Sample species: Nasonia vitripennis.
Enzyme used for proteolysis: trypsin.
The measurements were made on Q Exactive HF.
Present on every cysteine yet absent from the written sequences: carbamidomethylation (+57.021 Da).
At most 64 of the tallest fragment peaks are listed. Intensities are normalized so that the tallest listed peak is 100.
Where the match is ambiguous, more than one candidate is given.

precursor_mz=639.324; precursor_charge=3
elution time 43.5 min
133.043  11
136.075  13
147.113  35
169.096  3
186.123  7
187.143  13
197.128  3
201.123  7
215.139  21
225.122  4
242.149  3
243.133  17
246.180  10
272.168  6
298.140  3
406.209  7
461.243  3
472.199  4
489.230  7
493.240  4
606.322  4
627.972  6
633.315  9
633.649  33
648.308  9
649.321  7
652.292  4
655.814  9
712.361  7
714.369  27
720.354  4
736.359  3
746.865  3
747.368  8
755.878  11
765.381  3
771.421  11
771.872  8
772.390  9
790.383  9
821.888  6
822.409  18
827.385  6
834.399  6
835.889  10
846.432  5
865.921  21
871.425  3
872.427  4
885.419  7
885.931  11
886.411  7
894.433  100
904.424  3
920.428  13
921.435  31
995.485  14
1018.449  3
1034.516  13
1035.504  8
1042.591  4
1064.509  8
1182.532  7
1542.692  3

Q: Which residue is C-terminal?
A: Lysine (K).

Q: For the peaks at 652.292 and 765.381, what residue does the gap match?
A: Difference 113.089, in line with leucine or isoleucine (L/I) (residue mass 113.084).

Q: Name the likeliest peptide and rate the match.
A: KGSTDYIRPYELSCVK
Est. probability: 99%

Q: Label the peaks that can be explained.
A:
ion	m/z
C(cam) immonium	133.043
Y immonium	136.075
y1	147.113
b2-NH3	169.096
b2	186.123
int. LS	201.123
int. EL-CO	215.139
int. EL-H2O	225.122
int. EL	243.133
y2	246.180
y3	406.209
b8++	461.243
b5-NH3	472.199
b5	489.230
y4	493.240
y5	606.322
parent-H2O+++	633.315
parent-NH3+++	633.649
b6	652.292
b11++	655.814
b12++	712.361
y11++	714.369
b13-H2O++	746.865
b7-H2O	747.368
b13++	755.878
b7	765.381
y12++	771.872
y13++	822.409
b14-NH3++	827.385
b14++	835.889
y14++	865.921
b15++	885.419
y15-NH3++	885.931
y15++	894.433
y8	995.485

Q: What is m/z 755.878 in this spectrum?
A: Identity of m/z 755.878: b13++ - the first 13 residues (KGSTDYIRPYELS), charge 2+.

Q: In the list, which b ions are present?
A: b2, b5, b6, b7, b8, b11, b12, b13, b14 and b15.

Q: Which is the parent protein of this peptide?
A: Proteasome subunit beta (100121398, A0A7M7G7V8), residues 219 to 234.

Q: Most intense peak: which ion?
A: The peak at m/z 894.433 is assigned to y15++, which represents the last 15 residues (GSTDYIRPYELSCVK), charge 2+.